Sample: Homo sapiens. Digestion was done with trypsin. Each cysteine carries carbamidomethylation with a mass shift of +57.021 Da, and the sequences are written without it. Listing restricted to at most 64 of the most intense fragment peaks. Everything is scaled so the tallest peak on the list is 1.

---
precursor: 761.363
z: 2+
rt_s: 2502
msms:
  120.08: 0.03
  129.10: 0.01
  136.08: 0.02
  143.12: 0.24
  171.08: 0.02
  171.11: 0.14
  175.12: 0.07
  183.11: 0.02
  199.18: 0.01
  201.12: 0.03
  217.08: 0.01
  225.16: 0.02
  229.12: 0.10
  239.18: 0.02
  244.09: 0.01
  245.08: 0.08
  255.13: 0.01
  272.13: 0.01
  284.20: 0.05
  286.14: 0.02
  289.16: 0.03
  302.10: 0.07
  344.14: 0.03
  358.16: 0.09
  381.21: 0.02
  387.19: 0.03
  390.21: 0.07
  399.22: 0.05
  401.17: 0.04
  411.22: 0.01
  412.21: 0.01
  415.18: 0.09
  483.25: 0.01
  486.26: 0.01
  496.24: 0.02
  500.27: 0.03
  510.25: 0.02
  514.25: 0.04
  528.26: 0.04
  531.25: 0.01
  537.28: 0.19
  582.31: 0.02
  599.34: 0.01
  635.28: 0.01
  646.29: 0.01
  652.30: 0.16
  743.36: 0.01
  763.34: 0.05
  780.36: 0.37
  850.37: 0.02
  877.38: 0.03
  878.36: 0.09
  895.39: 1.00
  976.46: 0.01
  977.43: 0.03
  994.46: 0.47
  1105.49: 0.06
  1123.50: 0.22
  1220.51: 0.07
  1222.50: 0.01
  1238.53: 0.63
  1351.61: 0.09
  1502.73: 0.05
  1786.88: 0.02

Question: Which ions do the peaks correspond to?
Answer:
y1+ +R: 175.12
y2+ +N: 289.16
y3+ +T: 390.21
y4+ +F: 537.28
y5+ +D: 652.30
y6+ +Q: 780.36
y7+ +N[Deamidated]: 895.39
y8+ +V: 994.46
y9+ +E: 1123.50
y10+ +D: 1238.53
y11+ +I: 1351.61
b2+ +GL: 171.11
b3+ +I: 284.20
b4+ +D: 399.22
b5+ +E: 528.26
y2-NH3+: 272.13
y5-NH3+: 635.28
y6-NH3+: 763.34
y7-H2O+: 877.38
y7-NH3+: 878.36
y8-H2O+: 976.46
y8-NH3+: 977.43
y9-H2O+: 1105.49
y10-H2O+: 1220.51
b4-H2O+: 381.21
b5-H2O+: 510.25
a2+: 143.12
a5+: 500.27
int(ID-CO): 201.12
int(DE-CO): 217.08
int(ID): 229.12
int(N[Deamidated]Q): 244.09
int(DE): 245.08
int(DEV): 344.14
int(IDE): 358.16
imm. F: 120.08

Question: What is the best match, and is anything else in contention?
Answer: GLIDEVN[Deamidated]QDFTNR 98%

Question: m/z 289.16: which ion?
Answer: m/z 289.16 = y2+; the last 2 residues (NR), charge 1+.

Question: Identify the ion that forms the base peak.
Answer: The m/z 895.39 peak is y7+, meaning the last 7 residues (NQDFTNR), charge 1+.

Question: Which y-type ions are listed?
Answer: y1, y2, y3, y4, y5, y6, y7, y8, y9, y10 and y11.